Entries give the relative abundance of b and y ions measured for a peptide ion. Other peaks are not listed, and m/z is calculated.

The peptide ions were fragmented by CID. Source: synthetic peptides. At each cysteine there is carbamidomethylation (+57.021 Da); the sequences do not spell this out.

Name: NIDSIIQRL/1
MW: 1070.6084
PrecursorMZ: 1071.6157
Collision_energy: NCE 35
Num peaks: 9
416.262 1 y3+
430.193 1 b4+
529.346 1 y4+
543.277 2 b5+
642.430 1 y5+
656.361 2 b6+
729.462 100 y6+
844.489 3 y7+
940.521 14 b8+

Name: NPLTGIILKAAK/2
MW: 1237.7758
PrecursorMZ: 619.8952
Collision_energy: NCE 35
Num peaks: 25
212.103 2 b2+
289.187 4 y3+
322.229 1 y6++
325.187 8 b3+
417.282 4 y4+
426.235 6 b4+
457.805 6 y9++
475.805 2 b9++
483.256 2 b5+
511.324 3 b10++
514.347 11 y10++
530.366 6 y5+
546.842 4 b11++
562.874 100 y11++
596.340 8 b6+
643.450 12 y6+
709.424 7 b7+
756.534 9 y7+
813.556 35 y8+
822.508 5 b8+
914.603 32 y9+
950.603 2 b9+
1021.640 2 b10+
1027.687 5 y10+
1092.678 5 b11+

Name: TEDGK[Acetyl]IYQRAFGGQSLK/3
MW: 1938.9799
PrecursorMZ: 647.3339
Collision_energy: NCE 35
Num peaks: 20
231.098 5 b2+
346.124 2 b3+
482.272 4 y9++
532.309 2 y5+
546.301 6 y10++
567.283 2 b9++
573.251 2 b5+
589.330 10 y6+
602.801 3 b10++
627.833 18 y11++
676.336 5 b11++
684.375 16 y12++
686.336 2 b6+
736.399 5 y7+
769.428 4 y13++
797.939 17 y14++
807.436 1 y8+
849.399 2 b7+
855.452 100 y15++
919.973 3 y16++

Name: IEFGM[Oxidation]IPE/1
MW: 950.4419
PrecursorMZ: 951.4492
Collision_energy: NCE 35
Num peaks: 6
390.202 1 b3+
562.254 18 y5+
594.259 20 b5+
707.343 100 b6+
709.323 10 y6+
804.396 5 b7+

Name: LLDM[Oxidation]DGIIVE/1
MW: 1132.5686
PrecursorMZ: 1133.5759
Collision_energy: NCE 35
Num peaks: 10
473.297 1 y4+
489.238 4 b4+
530.318 6 y5+
604.265 13 b5+
645.345 6 y6+
661.286 23 b6+
774.370 66 b7+
887.454 76 b8+
907.408 3 y8+
986.523 100 b9+

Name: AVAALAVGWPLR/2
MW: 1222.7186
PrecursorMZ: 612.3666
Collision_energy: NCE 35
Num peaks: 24
175.119 2 y1+
242.150 3 b3+
288.203 2 y2+
313.187 5 b4+
385.256 100 y3+
399.735 2 y7++
426.271 18 b5+
456.277 4 y8++
491.795 3 y9++
497.308 35 b6+
527.314 9 y10++
571.335 91 y4+
576.848 5 y11++
596.377 52 b7+
628.357 95 y5+
653.398 63 b8+
727.425 39 y6+
798.462 37 y7+
839.477 86 b9+
911.546 10 y8+
936.530 2 b10+
982.583 3 y9+
1049.614 6 b11+
1053.620 4 y10+

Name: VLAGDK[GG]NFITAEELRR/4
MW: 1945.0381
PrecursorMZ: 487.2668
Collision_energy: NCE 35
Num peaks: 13
213.160 5 b2+
437.741 11 y7++
456.245 1 b5+
494.283 5 y8++
497.607 2 y11+++
535.950 1 y12+++
536.793 1 b9++
554.957 7 y13+++
567.817 2 y9++
573.347 6 y4+
578.636 100 y14+++
616.331 10 y15+++
624.838 2 y10++

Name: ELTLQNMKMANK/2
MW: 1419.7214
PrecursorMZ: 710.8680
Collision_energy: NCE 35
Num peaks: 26
243.134 6 b2+
261.156 12 y2+
332.193 19 y3+
344.182 12 b3+
418.710 12 y7++
457.266 6 b4+
463.233 44 y4+
482.739 12 y8++
539.281 31 y9++
545.275 12 b9++
580.794 12 b10++
585.324 12 b5+
589.805 100 y10++
591.328 31 y5+
637.815 6 b11++
646.347 44 y11++
722.369 12 y6+
830.408 12 b7+
836.412 75 y7+
958.503 12 b8+
964.470 75 y8+
1077.554 25 y9+
1089.543 19 b9+
1160.580 38 b10+
1178.602 25 y10+
1274.623 69 b11+

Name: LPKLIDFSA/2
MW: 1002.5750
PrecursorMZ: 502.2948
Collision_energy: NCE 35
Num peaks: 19
177.087 29 y2+
211.144 7 b2+
226.665 1 b4++
324.155 15 y3+
339.239 11 b3+
340.721 2 b6++
414.255 14 b7++
439.182 26 y4+
445.753 85 y8++
452.323 17 b4+
457.771 100 b8++
552.266 6 y5+
565.407 89 b5+
665.350 8 y6+
680.434 46 b6+
793.445 35 y7+
827.503 94 b7+
890.498 42 y8+
914.535 18 b8+

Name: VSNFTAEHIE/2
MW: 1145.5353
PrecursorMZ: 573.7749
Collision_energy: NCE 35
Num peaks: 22
187.108 11 b2+
261.145 10 y2+
299.645 5 y5++
301.151 11 b3+
398.203 31 y3+
423.703 4 y7++
443.706 100 b8++
448.219 26 b4+
480.725 31 y8++
500.248 12 b9++
524.241 23 y9++
527.246 52 y4+
549.267 23 b5+
598.283 53 y5+
620.304 12 b6+
699.331 98 y6+
749.346 6 b7+
846.399 46 y7+
886.405 15 b8+
960.442 63 y8+
999.489 19 b9+
1047.474 12 y9+

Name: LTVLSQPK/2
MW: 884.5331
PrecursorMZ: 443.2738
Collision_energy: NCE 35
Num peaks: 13
215.139 35 b2+
244.166 8 y2+
314.207 7 b3+
336.208 13 y6++
372.224 7 y3+
386.732 2 y7++
427.292 13 b4+
459.256 38 y4+
514.324 3 b5+
572.340 48 y5+
642.382 4 b6+
671.409 100 y6+
772.456 8 y7+

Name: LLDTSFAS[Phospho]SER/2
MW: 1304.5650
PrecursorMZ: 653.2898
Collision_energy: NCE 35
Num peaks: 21
227.175 38 b2+
304.162 2 y2+
315.118 2 y5++
342.202 36 b3+
391.194 19 y3+
443.250 42 b4+
482.692 9 y8++
530.282 36 b5+
540.206 53 y9++
558.192 48 y4+
596.748 17 y10++
629.229 52 y5+
677.350 17 b6+
748.388 20 b7+
776.297 75 y6+
863.329 53 y7+
915.386 2 b8+
964.377 41 y8+
1002.418 3 b9+
1079.404 100 y9+
1131.461 6 b10+

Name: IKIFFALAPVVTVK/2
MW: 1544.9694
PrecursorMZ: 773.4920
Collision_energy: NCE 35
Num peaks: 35
242.186 12 b2+
246.181 2 y2+
347.229 10 y3+
355.270 19 b3+
357.231 2 y7++
413.773 2 y8++
417.268 17 b7++
446.297 6 y4+
449.292 2 y9++
501.313 2 b9++
502.339 16 b4+
522.826 3 y10++
545.366 4 y5+
550.847 4 b10++
596.360 3 y11++
600.381 10 b11++
642.419 77 y6+
649.407 30 b5+
650.905 16 b12++
700.439 8 b13++
713.456 100 y7+
716.950 15 y13++
720.444 49 b6+
826.540 71 y8+
833.528 78 b7+
897.577 76 y9+
904.565 50 b8+
1001.618 2 b9+
1044.645 56 y10+
1100.687 4 b10+
1191.714 59 y11+
1199.755 13 b11+
1300.803 5 b12+
1304.798 68 y12+
1399.871 5 b13+

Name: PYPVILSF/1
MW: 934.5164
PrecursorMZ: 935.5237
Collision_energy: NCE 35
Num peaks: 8
358.176 6 b3+
457.245 31 b4+
479.286 2 y4+
570.329 54 b5+
675.408 70 y6+
683.413 100 b6+
770.445 62 b7+
838.471 3 y7+